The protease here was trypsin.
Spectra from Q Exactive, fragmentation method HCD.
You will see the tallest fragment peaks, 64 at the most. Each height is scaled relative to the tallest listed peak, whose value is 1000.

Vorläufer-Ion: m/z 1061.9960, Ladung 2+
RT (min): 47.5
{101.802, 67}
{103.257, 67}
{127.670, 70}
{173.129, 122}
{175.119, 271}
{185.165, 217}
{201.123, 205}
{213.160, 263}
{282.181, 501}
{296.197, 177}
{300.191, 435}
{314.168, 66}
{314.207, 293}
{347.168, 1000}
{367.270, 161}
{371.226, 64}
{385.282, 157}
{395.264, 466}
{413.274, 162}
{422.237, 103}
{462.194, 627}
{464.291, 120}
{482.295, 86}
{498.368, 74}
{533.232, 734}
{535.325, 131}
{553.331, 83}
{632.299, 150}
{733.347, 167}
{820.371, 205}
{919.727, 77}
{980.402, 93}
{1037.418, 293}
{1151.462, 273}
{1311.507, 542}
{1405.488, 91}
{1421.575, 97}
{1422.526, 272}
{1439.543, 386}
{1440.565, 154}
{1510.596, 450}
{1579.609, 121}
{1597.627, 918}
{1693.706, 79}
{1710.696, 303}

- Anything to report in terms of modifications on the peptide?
  Yes, the following: carbamidomethylation on C9, carbamidomethylation on C12 and deamidation on N17.

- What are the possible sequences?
  VLSILSAQC[+57.0215]NGC[+57.0215]STVAN[+0.9840]GDR [near certain, 99%]

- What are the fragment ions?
  173.129 -> int. LS-CO, 175.119 -> y1, 185.165 -> a2, 201.123 -> int. LS, 213.160 -> b2, 282.181 -> b3-H2O, 296.197 -> int. LSI-H2O, 300.191 -> b3, 314.207 -> int. LSI, 347.168 -> y3, 385.282 -> a4, 395.264 -> b4-H2O, 413.274 -> b4, 462.194 -> y4, 533.232 -> y5, 632.299 -> y6, 733.347 -> y7, 820.371 -> y8, 980.402 -> y9, 1037.418 -> y10, 1151.462 -> y11, 1311.507 -> y12, 1421.575 -> y13-H2O, 1422.526 -> y13-NH3, 1439.543 -> y13, 1510.596 -> y14, 1579.609 -> y15-H2O, 1597.627 -> y15, 1693.706 -> y16-NH3, 1710.696 -> y16

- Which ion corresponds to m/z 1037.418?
  The m/z 1037.418 peak is y10, meaning the last 10 residues (GCSTVANGDR), charge 1+.

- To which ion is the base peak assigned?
  m/z 347.168 is assigned as y3, that is, the last 3 residues (GDR), charge 1+.

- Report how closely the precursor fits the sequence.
  -0.4 ppm, based on a calculated m/z of 1061.9964.